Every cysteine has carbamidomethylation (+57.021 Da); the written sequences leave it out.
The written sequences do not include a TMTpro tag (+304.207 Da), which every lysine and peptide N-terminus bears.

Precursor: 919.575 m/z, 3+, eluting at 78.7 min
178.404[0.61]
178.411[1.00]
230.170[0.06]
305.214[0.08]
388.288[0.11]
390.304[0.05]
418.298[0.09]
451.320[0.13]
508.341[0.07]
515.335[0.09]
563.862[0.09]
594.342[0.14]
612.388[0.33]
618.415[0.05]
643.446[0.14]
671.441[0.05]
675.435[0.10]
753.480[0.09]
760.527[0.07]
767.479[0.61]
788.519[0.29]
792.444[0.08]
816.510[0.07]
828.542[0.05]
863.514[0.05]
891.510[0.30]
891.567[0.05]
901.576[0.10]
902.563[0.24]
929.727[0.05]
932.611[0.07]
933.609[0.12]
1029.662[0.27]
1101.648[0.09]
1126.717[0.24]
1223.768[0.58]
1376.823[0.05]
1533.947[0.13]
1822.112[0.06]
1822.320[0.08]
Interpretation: STTPTVPLKPPPPLTLGK (prob. 0.99)
Elemental formula: C110[13C]21H221N23[15N]6O33 | Calculated monoisotopic mass: 2755.7033 Da | Share of listed intensity explained: 53% | Bond coverage: 10 of 17 | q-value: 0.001 | Protein: Integrator complex subunit 12 (INTS12, Q96CB8) | Residues: 353-370 | Taxon: Homo sapiens | Specificity: one end was not made by the enzyme | Residues whose order the peaks leave open: S1-T3, P4-T5, P7-L8, P13-L16
Identified fragments:
178.404[0.61] <?>
178.411[1.00] <?>
230.170[0.06] <?>
305.214[0.08] <intact tag>
388.288[0.11] <?>
390.304[0.05] <?>
418.298[0.09] <?>
451.320[0.13] <y1>
508.341[0.07] <y2>
515.335[0.09] <y7^2>
563.862[0.09] <y8^2>
594.342[0.14] <b3>
612.388[0.33] <y9^2>
618.415[0.05] <?>
643.446[0.14] <internal PLK>
671.441[0.05] <?>
675.435[0.10] <?>
753.480[0.09] <?>
760.527[0.07] <?>
767.479[0.61] <b9^2>
788.519[0.29] <?>
792.444[0.08] <b5>
816.510[0.07] <?>
828.542[0.05] <y10^2>
863.514[0.05] <a6>
891.510[0.30] <b6>
891.567[0.05] <?>
901.576[0.10] <?>
902.563[0.24] <?>
929.727[0.05] <?>
932.611[0.07] <y6>
933.609[0.12] <y12^2>
1029.662[0.27] <y7>
1101.648[0.09] <b8>
1126.717[0.24] <y8>
1223.768[0.58] <y9>
1376.823[0.05] <?>
1533.947[0.13] <b9>
1822.112[0.06] <?>
1822.320[0.08] <?>

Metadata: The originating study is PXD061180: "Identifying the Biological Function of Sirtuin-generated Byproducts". Sample from Homo sapiens. The sample: strain: HCT116; material: cell lysate; extract: soluble fraction after 48-58 °C heat gradient; multiplexed treatments: water control, O-acetyl-ADP-ribose, ADP-ribose, nicotinamide, NAD, AMP (1 mM each). Cleaved with trypsin. The fragmentation method was HCD, and the measurements were made on Orbitrap Fusion Lumos.